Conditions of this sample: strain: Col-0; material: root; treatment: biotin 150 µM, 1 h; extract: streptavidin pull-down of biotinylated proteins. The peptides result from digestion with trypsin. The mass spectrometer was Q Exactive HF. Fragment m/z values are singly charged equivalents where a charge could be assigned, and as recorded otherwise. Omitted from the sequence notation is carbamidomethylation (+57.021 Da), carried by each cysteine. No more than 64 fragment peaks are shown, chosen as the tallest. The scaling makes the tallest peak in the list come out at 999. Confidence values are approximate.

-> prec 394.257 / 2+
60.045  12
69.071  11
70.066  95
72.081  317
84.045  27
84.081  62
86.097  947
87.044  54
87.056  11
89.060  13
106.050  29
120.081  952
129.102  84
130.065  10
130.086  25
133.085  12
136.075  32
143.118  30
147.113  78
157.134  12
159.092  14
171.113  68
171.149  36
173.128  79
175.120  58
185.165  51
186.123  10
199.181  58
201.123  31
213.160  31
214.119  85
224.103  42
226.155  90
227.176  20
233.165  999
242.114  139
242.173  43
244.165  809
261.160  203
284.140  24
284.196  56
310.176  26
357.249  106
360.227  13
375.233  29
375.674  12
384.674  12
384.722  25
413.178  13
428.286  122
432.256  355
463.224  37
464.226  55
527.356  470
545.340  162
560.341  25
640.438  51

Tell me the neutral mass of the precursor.
The expression (m/z − 1.00728) × 2 evaluates to 786.499 Da.

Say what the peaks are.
{"147.113": "y1", "244.165": "y2", "357.249": "y3", "428.286": "y4", "527.356": "y5", "640.438": "y6", "261.160": "b2", "360.227": "b3", "129.102": "y1-18", "130.086": "y1-17", "226.155": "y2-18", "233.165": "a2", "143.118": "int VA-28", "171.113": "int VA", "185.165": "int IV-28", "213.160": "int IV", "284.196": "int IVA", "70.066": "imm P", "72.081": "imm V", "84.081": "imm K-17", "86.097": "imm L/I", "120.081": "imm F"}

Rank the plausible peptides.
1) FIVALPK (high)

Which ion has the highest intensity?
The ion at m/z 233.165 is a2, corresponding to the first 2 residues (FI), charge 1+, minus CO.

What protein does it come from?
At5g02890 (At5g02890, Q9LYZ6), residues 346 to 352 (other genes whose proteins hold it: 2).

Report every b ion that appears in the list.
b2 and b3.